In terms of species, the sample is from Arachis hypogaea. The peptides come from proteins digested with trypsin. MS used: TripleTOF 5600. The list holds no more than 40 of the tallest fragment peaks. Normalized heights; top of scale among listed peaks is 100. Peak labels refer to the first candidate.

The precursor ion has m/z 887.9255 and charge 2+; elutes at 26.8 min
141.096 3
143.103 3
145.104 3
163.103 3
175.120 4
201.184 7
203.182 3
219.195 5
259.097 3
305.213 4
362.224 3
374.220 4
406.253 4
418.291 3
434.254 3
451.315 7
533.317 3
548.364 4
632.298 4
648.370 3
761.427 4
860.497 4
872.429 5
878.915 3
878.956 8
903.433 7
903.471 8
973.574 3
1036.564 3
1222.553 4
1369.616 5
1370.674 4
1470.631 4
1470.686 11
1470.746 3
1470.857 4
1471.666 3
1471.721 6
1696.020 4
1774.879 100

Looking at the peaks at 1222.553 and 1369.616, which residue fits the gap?
Gap: 147.063 | Match: phenylalanine (F) | Residue mass: 147.068

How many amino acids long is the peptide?
Number of residues: 13.

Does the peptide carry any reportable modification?
Modified: yes (an iTRAQ 8-plex tag on the N-terminus).

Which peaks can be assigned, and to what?
175.120	y1
374.220	y3
632.298	y5
903.471	y8
1222.553	y11
1369.616	y12
406.253	b1
872.429	b5
878.956	p-H2O 2+
1774.879	p
305.213	whole tag

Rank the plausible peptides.
[iTRAQ8plex]-TFGFDTAVEEAQR
Assignment confidence: confident